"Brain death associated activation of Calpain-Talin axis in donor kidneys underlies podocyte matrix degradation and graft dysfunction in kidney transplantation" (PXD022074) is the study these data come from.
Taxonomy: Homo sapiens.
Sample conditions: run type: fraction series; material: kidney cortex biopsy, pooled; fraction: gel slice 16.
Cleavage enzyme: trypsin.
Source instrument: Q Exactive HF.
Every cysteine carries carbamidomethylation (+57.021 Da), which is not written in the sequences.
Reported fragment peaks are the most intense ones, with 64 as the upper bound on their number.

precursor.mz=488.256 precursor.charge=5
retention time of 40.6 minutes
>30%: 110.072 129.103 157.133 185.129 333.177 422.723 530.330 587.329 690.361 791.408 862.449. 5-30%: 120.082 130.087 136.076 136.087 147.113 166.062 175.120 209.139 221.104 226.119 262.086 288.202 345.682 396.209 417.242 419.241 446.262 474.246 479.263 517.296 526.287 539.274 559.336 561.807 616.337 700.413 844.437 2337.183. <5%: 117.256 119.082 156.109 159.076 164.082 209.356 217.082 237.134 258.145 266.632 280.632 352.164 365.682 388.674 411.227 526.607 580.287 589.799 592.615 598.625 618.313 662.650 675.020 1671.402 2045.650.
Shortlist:
1) (+26.02)-HGPVGLLHVDAHTDTTDKALGEK	80%
2) none of these	20%
Measured neutral mass: 2436.244 Da
Peak identities:
- 110.072: immonium H
- 129.103: y1-H2O
- 157.133: int. AL-CO
- 185.129: int. AL
- 422.723: y8-NH3^2
- 333.177: y3
- 587.329: b6
- 446.262: y4
- 130.087: y1-NH3
- 474.246: b5
- 700.413: b7
- 517.296: y5
- 147.113: y1
- 526.287: b10^2
- 419.241: b8^2
- 844.437: y8-NH3
- 136.087: a1
- 561.807: b11^2
- 221.104: b2
- 559.336: a6
- 539.274: y10^2
- 209.139: int. HV-CO
- 237.134: int. HV
- 352.164: int. HVD
- 589.799: y11^2
- 217.082: int. TD
- 258.145: y2-H2O
- 164.082: b1